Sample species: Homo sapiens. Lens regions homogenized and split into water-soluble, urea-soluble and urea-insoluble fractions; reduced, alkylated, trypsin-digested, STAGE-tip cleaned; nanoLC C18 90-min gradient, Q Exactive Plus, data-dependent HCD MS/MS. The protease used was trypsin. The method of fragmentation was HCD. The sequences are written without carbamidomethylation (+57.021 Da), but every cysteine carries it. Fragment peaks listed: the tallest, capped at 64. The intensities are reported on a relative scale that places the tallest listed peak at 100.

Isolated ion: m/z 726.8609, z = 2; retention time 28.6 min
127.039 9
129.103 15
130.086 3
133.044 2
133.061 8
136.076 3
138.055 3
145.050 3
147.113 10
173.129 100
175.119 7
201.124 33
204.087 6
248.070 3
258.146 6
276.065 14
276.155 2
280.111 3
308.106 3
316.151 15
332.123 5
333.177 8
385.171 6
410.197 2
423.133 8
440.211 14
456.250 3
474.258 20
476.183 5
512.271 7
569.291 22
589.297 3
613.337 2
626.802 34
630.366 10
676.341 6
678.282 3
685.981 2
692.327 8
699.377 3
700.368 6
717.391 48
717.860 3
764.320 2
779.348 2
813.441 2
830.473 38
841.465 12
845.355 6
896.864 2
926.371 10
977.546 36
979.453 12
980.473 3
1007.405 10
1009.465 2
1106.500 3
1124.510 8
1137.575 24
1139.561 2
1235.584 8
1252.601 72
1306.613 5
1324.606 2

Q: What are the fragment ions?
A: y1-H2O (129.103), y1-NH3 (130.086), Imm-C(cam) (133.044), y1 (147.113), a2 (173.129), b2 (201.124), int DC-CO (248.070), y2-H2O (258.146), int DC (276.065), y2 (276.155), int CF-CO (280.111), int CF (308.106), b3 (316.151), int DCF (423.133), y4-H2O (456.250), y4 (474.258), b4 (476.183), y9(2+) (569.291), y5-NH3 (613.337), y10(2+) (626.802), y5 (630.366), y11(2+) (676.341), y6-H2O (699.377), y6-NH3 (700.368), y6 (717.391), precursor-H2O(2+) (717.860), y7-NH3 (813.441), y7 (830.473), y8 (977.546), y9 (1137.575), y10-NH3 (1235.584), y10 (1252.601), b11 (1306.613)

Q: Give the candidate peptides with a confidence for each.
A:
1) TVDCFISRPTEK, 99%

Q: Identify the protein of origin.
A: Gap junction alpha-3 protein (GJA3, Q9Y6H8), residues 189 to 200.